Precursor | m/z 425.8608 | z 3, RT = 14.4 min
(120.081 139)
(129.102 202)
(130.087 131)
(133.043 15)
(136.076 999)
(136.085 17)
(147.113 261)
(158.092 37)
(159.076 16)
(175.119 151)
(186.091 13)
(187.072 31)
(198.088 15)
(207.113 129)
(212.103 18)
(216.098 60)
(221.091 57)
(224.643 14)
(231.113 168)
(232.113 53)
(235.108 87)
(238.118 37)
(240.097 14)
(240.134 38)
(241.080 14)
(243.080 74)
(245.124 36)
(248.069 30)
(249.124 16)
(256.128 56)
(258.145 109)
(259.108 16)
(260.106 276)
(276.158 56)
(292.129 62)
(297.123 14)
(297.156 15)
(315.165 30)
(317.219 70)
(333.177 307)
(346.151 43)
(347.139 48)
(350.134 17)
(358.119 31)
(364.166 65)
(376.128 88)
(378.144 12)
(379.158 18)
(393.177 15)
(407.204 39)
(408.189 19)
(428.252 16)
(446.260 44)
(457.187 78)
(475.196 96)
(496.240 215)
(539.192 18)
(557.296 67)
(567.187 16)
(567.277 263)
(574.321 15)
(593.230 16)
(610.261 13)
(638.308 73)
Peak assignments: 129.10 is y(1)-H2O+ | 130.09 is y(1)-NH3+ | 133.04 is Imm-C(cam) | 136.08 is Imm-Y | 147.11 is y(1)+ | 159.08 is int GE-CO | 187.07 is int GE | 198.09 is int SQ-H2O | 207.11 is int YA-CO | 216.10 is int SQ | 221.09 is int YG | 232.11 is a(2)+ | 235.11 is int YA | 248.07 is int C(cam)S | 258.15 is y(2)-H2O+ | 260.11 is b(2)+ | 276.16 is y(2)+ | 292.13 is int QY | 315.17 is y(3)-H2O+ | 333.18 is y(3)+ | 347.14 is b(3)+ | 350.13 is int YGE | 358.12 is int C(cam)SQ-H2O | 376.13 is int C(cam)SQ | 457.19 is b(4)-H2O+ | 475.20 is b(4)+ | 496.24 is y(4)+ | 539.19 is int C(cam)SQY | 567.28 is y(5)+ | 638.31 is y(6)+
Hits:
* VC(cam)SQYAAYGEK (confidence 99%)
Modified residues: carbamidomethylation on C2; Molecular formula: C55H82N14O19S; Calculated mass: 1274.5601 Da; Precursor mass error: +0.3 ppm; Explained intensity: 74%; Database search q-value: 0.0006; Protein: Vitamin D-binding protein (GC, P02774); Observed mass: 1274.561 Da

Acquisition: The origin of the sample is Homo sapiens. Conditions of this sample: material: serum; clinical group: HLA-conferred type 1 diabetes risk. The enzyme used for digestion was trypsin. Run on Q Exactive HF, fragmented with HCD.